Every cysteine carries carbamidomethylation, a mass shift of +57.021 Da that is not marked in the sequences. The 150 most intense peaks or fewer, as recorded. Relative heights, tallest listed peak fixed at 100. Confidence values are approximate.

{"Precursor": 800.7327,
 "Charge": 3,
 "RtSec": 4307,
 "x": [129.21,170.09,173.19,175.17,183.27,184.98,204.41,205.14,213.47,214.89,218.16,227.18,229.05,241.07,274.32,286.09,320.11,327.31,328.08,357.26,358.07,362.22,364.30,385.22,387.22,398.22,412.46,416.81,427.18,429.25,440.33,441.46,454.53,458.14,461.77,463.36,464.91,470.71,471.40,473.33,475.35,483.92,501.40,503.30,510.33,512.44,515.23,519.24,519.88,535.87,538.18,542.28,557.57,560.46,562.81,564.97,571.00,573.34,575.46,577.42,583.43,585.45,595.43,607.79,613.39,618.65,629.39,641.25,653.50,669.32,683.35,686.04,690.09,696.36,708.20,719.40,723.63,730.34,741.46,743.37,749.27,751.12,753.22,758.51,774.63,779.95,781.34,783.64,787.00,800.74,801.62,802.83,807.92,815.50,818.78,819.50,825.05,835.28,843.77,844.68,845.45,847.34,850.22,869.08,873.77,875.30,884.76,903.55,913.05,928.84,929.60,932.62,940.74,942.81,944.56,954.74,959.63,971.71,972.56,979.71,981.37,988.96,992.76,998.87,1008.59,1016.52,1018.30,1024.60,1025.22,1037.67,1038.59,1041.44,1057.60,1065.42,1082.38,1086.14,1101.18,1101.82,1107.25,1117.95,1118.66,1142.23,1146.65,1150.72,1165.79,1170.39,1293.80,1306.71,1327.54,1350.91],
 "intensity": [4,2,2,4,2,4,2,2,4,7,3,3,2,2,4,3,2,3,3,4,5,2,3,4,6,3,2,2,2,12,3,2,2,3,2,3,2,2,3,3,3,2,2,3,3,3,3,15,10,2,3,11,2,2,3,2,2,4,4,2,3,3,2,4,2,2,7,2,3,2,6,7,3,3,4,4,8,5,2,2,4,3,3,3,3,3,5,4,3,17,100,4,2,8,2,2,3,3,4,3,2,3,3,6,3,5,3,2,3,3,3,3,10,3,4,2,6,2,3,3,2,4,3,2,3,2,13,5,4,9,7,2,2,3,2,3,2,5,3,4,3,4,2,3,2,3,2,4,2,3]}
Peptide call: ATLTASEEGAGFDLPPLTPGYHR
Chance of being right: 0.99
Mods: none
Elemental formula: C107H162N28O35
Error: +0.2 ppm
Bonds covered: 10 of 22
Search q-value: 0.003
Stretches of unproven order: A1-T2, L3-T4, A5-S6, E7-D13, P16-L17, P19-G20, Y21-H22
Identified fragments: 173.19 is b2; 175.17 is y1; 387.22 is b4; 440.33 is b5-H2O; 475.35 is y3; 629.39 is y5; 730.34 is y6; 928.84 is y17(2+); 940.74 is y8; 1037.67 is y9; 1038.59 is y9 iso1; 1150.72 is y10

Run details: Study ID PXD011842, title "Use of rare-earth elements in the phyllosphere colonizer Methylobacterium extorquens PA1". This one is from Methylorubrum extorquens PA1. The sample: strain: PA1; material: bacterial cells. Protein digestion was performed with trypsin. How were the spectra acquired? On Orbitrap Fusion, using HCD. The fragment scans are low resolution (about ±0.5 m/z).